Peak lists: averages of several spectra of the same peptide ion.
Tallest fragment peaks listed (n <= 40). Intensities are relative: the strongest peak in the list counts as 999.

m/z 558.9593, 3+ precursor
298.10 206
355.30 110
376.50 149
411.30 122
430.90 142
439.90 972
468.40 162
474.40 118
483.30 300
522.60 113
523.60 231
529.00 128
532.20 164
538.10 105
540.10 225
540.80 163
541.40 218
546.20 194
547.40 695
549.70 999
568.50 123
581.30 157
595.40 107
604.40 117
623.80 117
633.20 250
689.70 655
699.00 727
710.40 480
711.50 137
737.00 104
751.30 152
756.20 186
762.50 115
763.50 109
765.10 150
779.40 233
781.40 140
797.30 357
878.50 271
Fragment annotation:
  355.30 y3
  468.40 y4
  581.30 y5
  781.40 y7
  878.50 y8
  439.90 y8 2+
  568.50 y11 2+
  633.20 y12 2+
  689.70 y13 2+
  298.10 b2
  411.30 b3
  797.30 b7
  604.40 b11 2+
  765.10 b14 2+
  595.40 b11-H2O 2+
  474.40 b9-H2O 2+ or y9-H2O 2+
  483.30 y9 2+ or b9 2+
  540.10 y10 2+ or b4
  710.40 y6 or b6
Putative peptide: C[Carbamidomethyl]HLEGLSPAELIAHK, probability 99%
Chemical formula: C73H119N21O22S | Monoisotopic mass: 1673.8559 Da | Bond coverage: 9 of 14 | Source protein: Probable DNA-directed RNA polymerase I subunit RPA2 (rpa2, Q9P7X8) | Protein positions: 149-163 | Species: Schizosaccharomyces pombe

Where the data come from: The sample under study is from Schizosaccharomyces pombe. The fragmentation method was CID. The fragment scans are low resolution (about ±0.5 m/z).